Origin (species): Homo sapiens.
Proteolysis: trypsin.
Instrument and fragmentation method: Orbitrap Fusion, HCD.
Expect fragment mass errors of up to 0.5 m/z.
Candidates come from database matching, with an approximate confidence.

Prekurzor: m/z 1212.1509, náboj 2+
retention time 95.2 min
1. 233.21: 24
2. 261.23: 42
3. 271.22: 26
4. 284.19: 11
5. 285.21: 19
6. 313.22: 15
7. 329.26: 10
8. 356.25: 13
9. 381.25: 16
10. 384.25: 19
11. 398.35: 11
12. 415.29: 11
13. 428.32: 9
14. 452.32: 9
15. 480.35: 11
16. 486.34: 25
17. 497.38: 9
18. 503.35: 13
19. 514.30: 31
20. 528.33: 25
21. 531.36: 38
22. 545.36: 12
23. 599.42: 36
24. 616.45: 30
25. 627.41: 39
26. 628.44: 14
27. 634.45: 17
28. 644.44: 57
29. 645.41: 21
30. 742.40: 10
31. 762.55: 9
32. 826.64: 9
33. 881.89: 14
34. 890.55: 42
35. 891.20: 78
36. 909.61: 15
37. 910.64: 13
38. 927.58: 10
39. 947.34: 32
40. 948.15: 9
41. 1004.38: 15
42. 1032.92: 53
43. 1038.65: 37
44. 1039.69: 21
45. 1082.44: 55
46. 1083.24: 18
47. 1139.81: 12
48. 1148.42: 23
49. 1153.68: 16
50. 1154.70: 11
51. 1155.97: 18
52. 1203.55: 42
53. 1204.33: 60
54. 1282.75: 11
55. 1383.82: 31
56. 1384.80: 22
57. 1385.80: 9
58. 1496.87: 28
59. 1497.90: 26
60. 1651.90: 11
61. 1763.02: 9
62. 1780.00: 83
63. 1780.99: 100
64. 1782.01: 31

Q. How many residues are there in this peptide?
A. The peptide is 21 residues long.

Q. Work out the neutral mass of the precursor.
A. 2422.287 Da, the result of (m/z minus 1.00728) times 2.

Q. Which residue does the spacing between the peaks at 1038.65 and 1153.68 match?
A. The match is aspartate (D): gap 115.03, residue mass 115.03.

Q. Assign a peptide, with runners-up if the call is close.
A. LFVGNLPADITEDEFKRLFAK
Probability: 99%
Alternative assignments: none close

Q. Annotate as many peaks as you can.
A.
233.21  a2
261.23  b2
503.35  a5
514.30  b5-NH3
531.36  b5
616.45  a6 or y5-H2O
627.41  b6-NH3
628.44  b6-NH3 13C
634.45  y5
644.44  b6
645.41  b6 13C
762.55  y6
890.55  y15^2
909.61  y7
927.58  b9
947.34  y16^2
1004.38  y17^2
1032.92  y18^2
1038.65  y8
1039.69  y8 13C
1082.44  y19^2
1153.68  y9
1154.70  y9 13C
1155.97  y20^2
1203.55  precursor-H2O^2
1282.75  y10
1383.82  y11
1384.80  y11 13C
1385.80  b13
1496.87  y12
1497.90  y12 13C
1763.02  y15-NH3
1780.00  y15
1780.99  y15 13C

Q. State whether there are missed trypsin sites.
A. 2, on the C-terminal side of K16 and R17.

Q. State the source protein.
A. Splicing factor, proline- and glutamine-rich (SFPQ, P23246), residues 299 to 319.